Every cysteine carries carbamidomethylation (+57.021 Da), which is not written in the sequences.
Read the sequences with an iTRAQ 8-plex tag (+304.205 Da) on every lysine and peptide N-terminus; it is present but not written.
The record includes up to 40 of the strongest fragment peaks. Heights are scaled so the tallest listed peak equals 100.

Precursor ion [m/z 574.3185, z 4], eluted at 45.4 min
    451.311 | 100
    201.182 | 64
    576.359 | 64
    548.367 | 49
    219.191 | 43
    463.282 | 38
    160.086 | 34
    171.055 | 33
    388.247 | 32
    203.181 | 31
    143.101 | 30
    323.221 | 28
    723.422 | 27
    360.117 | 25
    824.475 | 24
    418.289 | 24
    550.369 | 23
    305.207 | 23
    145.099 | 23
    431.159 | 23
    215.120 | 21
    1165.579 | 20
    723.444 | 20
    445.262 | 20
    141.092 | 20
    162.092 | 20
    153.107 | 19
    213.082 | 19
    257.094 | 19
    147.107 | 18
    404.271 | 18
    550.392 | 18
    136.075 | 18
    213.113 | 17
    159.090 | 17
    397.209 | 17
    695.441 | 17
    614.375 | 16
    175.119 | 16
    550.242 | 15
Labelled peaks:
| m/z | ion |
|---|---|
| 431.159 | internal PDM[Oxidation]A |
| 445.262 | b_2-H2O |
| 451.311 | y_1 |
| 463.282 | b_2 |
| 548.367 | a_3 |
| 550.392 | y_2 |
| 576.359 | b_3 |
| 695.441 | a_4 |
| 723.444 | b_4 |
| 824.475 | b_5 |
| 1165.579 | b_8-H2O |
Interpretation: TGLFTPDM[Oxidation]AFETIVK 0.90
Modified residues: oxidation on M8
Molecular formula: C91[13C]14H168N22[15N]2O30S
Intensity explained: 36%
Cleavages seen: 6 of 14
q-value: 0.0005
Protein: Dynamin-1 (Dnm1, P39053)
Location: 400-414
Measured neutral mass: 2293.245 Da
Order not shown by the fragments: T1-G2, P6-I13

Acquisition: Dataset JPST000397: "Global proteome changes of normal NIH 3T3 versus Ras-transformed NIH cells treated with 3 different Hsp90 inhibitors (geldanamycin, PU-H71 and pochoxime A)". Origin (species): Mus musculus. Cleaved with trypsin. Tandem mass spectra were obtained on TripleTOF 5600.